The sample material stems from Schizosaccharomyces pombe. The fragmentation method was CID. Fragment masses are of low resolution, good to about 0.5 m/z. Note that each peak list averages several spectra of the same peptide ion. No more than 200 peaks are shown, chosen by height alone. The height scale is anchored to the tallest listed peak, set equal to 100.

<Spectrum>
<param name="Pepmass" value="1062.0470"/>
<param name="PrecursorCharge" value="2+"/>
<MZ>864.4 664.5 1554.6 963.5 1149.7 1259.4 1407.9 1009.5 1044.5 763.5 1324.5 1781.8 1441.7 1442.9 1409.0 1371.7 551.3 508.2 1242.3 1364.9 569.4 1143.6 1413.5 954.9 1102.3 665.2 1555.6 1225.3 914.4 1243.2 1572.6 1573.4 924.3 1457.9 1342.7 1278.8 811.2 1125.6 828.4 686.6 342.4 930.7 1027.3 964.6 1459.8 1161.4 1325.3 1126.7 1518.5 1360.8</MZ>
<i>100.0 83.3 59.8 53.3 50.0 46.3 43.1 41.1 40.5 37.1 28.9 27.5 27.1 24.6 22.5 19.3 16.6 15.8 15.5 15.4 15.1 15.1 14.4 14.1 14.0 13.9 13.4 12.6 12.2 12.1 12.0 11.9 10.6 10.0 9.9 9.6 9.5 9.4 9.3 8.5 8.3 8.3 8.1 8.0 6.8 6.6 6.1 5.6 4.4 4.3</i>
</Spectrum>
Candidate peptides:
  NNINLFEESVVTVLSTESK (confidence 99%)
Molecular formula: C92H151N23O34
Taxon: Schizosaccharomyces pombe
Marked peaks: 342.4 -> b3, 551.3 -> y5 or b5-H2O, 569.4 -> b5, 664.5 -> y6, 763.5 -> y7, 828.4 -> b7-NH3, 864.4 -> y8, 963.5 -> y9, 964.6 -> y9 isotope, 1044.5 -> b9-NH3, 1143.6 -> b10-NH3, 1149.7 -> y11, 1259.4 -> b11, 1278.8 -> y12, 1342.7 -> b12-H2O, 1360.8 -> b12, 1407.9 -> y13, 1409.0 -> y13 isotope, 1441.7 -> b13-H2O, 1459.8 -> b13, 1554.6 -> y14, 1555.6 -> y14 isotope, 1781.8 -> y16